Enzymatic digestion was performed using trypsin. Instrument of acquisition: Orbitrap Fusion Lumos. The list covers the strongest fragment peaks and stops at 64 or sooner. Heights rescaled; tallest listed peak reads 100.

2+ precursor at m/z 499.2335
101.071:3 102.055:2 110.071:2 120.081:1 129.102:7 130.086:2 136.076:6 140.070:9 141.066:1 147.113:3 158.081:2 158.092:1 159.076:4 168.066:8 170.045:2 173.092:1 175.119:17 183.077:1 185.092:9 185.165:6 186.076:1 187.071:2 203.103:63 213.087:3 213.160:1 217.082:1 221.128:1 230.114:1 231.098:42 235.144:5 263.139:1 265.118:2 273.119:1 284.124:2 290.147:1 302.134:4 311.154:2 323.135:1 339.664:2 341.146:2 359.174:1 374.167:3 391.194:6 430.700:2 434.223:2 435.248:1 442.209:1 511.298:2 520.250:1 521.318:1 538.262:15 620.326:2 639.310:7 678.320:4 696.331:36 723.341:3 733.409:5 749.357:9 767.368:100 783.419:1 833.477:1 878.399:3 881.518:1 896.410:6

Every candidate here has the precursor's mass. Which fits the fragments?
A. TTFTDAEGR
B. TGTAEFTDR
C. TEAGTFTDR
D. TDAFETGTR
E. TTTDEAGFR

TEAGTFTDR, option C. b and y ions with a match: 3 for A, 6 for B, 10 for C, 4 for D and 4 for E.

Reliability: confident
Peaks accounted for: imm(E) = 102.055, imm(F) = 120.081, int. GT-H2O = 141.066, y1-NH3 = 158.092, int. GT = 159.076, y1 = 175.119, a2 = 203.103, b2-H2O = 213.087, int. TD = 217.082, int. AGT = 230.114, b2 = 231.098, y2-NH3 = 273.119, b3-H2O = 284.124, y2 = 290.147, b3 = 302.134, y5-H2O++ = 311.154, y6-H2O++ = 339.664, b4-H2O = 341.146, y3-NH3 = 374.167, y3 = 391.194, y4-H2O = 520.250, y4 = 538.262, y5 = 639.310, y6-H2O = 678.320, y6 = 696.331, y7-H2O = 749.357, y7 = 767.368, y8-H2O = 878.399, y8 = 896.410